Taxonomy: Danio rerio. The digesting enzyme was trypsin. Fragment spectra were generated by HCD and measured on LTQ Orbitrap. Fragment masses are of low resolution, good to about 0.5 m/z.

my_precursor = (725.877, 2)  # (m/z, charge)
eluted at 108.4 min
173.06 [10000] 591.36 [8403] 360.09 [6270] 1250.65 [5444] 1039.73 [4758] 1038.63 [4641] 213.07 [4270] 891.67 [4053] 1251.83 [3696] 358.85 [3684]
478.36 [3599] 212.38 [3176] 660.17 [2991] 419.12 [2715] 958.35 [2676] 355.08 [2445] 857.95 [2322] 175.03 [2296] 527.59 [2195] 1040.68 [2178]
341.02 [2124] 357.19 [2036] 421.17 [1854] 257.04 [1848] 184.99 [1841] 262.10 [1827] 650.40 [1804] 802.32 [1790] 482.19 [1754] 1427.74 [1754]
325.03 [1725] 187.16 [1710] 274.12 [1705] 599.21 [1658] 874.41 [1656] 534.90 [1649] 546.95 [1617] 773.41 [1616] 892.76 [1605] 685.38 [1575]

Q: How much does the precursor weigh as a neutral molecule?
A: Computed: 1449.739 Da. Method: (m/z − 1.00728) × 2.

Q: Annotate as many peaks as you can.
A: a2 = 173.06, y1 = 175.03, y2-NH3 = 257.04, y2 = 274.12, y3 = 421.17, y4 = 478.36, y5 = 591.36, y7-NH3 = 874.41, y7 = 891.67, y7 M+1 = 892.76, y8 = 1038.63, y10 = 1250.65, y10 M+1 = 1251.83

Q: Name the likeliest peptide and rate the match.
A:
1. TVPDFNWLGFVR | 0.99

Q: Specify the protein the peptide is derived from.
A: Phosphate-regulating neutral endopeptidase PHEX isoform X1 (phex, A0AC58IPQ3), residues 305 to 316.

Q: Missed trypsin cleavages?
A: Zero missed sites.

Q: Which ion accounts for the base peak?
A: Peak m/z 173.06 -> a2: the first 2 residues (TV), charge 1+, minus CO.